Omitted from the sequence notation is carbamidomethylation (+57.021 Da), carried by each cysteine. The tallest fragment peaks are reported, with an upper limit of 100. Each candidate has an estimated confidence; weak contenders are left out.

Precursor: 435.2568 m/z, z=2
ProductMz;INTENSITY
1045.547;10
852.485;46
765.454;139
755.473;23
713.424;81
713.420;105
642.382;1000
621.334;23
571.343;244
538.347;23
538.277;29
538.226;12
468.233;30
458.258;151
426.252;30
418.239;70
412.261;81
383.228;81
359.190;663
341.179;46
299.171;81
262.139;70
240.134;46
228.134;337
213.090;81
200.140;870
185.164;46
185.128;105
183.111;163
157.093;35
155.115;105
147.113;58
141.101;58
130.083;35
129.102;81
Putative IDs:
  NIALVPDK (prob. 99%)
PTMs: none | Monoisotopic mass: 868.5018 Da | Mass error: -3.2 ppm | Explained intensity: 76% | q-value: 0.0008 | Protein's organism: Cicer arietinum | Precursor neutral mass: 868.499 Da
Assigned peaks: [(129.102, "y1-H2O"), (147.113, "y1"), (185.128, "int IA"), (200.140, "a2"), (228.134, "b2"), (262.139, "y2"), (299.171, "b3"), (341.179, "y3-H2O"), (359.190, "y3"), (412.261, "b4"), (426.252, "prec-H2O++"), (458.258, "y4"), (571.343, "y5"), (642.382, "y6"), (755.473, "y7")]

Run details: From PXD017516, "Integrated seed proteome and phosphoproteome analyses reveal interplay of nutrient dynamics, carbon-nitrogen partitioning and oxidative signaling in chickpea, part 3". The sample under study is from Cicer arietinum. Enzyme: trypsin. Spectra were acquired on TripleTOF 6600.